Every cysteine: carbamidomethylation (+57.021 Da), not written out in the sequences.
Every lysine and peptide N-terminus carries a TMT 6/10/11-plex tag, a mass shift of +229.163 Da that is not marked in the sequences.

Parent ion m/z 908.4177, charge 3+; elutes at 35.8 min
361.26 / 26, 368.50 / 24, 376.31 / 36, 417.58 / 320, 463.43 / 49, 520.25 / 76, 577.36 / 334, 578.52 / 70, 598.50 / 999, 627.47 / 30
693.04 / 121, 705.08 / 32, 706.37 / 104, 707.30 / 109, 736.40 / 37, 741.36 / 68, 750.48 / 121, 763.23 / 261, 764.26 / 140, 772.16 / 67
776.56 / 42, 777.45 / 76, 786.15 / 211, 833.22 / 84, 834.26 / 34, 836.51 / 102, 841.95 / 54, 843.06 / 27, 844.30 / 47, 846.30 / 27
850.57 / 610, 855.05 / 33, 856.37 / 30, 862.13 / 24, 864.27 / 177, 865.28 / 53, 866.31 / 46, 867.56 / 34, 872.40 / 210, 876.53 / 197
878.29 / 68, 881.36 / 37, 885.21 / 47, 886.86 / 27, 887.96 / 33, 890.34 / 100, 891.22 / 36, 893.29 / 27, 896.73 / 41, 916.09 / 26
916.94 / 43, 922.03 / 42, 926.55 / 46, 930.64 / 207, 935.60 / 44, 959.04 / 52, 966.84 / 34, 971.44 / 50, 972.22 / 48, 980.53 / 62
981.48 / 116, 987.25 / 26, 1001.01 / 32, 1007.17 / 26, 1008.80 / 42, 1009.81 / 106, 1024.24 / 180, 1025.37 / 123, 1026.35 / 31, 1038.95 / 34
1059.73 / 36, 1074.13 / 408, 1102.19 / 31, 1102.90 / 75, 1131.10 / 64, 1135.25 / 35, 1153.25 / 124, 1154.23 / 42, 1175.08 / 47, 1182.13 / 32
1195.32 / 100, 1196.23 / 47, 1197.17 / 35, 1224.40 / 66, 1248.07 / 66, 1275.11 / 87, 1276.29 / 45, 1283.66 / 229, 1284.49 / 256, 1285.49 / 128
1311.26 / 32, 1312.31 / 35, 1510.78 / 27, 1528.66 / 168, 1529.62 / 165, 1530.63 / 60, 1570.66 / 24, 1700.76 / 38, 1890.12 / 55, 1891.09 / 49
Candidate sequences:
1. MKDCSN(deam)GCSAECTGEGGSK [strong]
Mods: deamidation on N6
Theoretical neutral mass: 2722.2275 Da
Explained intensity: 58%
Backbone bonds with an ion: 14 of 18
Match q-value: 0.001
Species: Homo sapiens
Measured neutral mass: 2722.231 Da
Stretches of unproven order: K2-D3, C4-N6, G17-S18
Peak identities: 376.31 is y1, 520.25 is y3, 706.37 is y5, 763.23 is y6, 864.27 is y7, 1024.24 is y8, 1153.25 is y9, 1224.40 is y10, 736.40 is y12++, 1528.66 is y13, 1182.13 is y18++, 833.22 is b3, 417.58 is b3++, 1195.32 is b6, 598.50 is b6++, 707.30 is b8++, 750.48 is b9++, 1570.66 is b10, 786.15 is b10++, 850.57 is b11++, 930.64 is b12++, 1009.81 is b14++, 1074.13 is b15++, 846.30 is y7-H2O, 577.36 is y9++ or y4, 764.26 is y6 13C, 834.26 is b3 13C, 865.28 is y7 13C, 1025.37 is y8 13C, 1154.23 is y9 13C, 1196.23 is b6 13C, 1529.62 is y13 13C

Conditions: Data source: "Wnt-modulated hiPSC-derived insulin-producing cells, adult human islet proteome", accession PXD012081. Sample source (organism): Homo sapiens. Experimental condition: run type: fraction series; material: hiPSC-derived pancreatic endocrine cells and adult pancreatic islets (mixed in TMT pool); extract: basic pH reversed-phase peptide fraction. Proteins were cut into peptides with trypsin. Acquisition details: instrument Orbitrap Fusion, fragmentation CID. Fragment m/z values are accurate only to about 0.5.